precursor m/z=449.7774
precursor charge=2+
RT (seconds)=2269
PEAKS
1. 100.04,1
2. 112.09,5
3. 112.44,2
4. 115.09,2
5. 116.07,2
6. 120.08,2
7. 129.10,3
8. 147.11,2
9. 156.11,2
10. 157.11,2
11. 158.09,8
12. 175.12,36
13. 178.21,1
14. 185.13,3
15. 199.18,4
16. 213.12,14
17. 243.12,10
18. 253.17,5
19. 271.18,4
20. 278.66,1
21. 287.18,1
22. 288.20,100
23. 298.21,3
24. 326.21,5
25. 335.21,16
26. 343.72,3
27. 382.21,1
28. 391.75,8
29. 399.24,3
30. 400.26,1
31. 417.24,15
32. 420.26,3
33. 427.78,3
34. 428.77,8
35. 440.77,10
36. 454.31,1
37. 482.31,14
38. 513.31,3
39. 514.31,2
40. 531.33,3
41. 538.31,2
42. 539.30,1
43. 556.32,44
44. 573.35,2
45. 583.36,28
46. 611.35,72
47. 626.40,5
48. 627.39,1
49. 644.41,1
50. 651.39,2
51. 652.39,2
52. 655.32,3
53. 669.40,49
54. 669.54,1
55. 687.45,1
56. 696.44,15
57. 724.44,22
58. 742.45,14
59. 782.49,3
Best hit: (ac)-GIIRELR (confidence 45%); (ac)-GLLRELR (confidence 45%)
Mass alone cannot separate the I and L versions.
Neutral mass: 897.540 Da
Assigned peaks for the leading candidate:
ion	m/z
b1	100.04
Imm-R-NH3	112.09
y1-H2O	157.11
y1-NH3	158.09
y1	175.12
a2	185.13
b2	213.12
y2-NH3	271.18
y4-NH3 2+	278.66
y4 2+	287.18
y2	288.20
a3	298.21
b3	326.21
y5-NH3 2+	335.21
y5 2+	343.72
y6-NH3 2+	391.75
y3-H2O	399.24
y6 2+	400.26
y3	417.24
precursor-H2O 2+	440.77
a4	454.31
b4	482.31
y4-NH3	556.32
y4	573.35
a5	583.36
b5	611.35
y5-NH3	669.40
a6	696.44
b6	724.44
y6-NH3	782.49

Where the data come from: Experimental condition: run type: standard; material: synthetic tryptic peptide pool. How were the spectra acquired? On Orbitrap Fusion ETD, using HCD. No biological sample was used; the peptides were synthesised.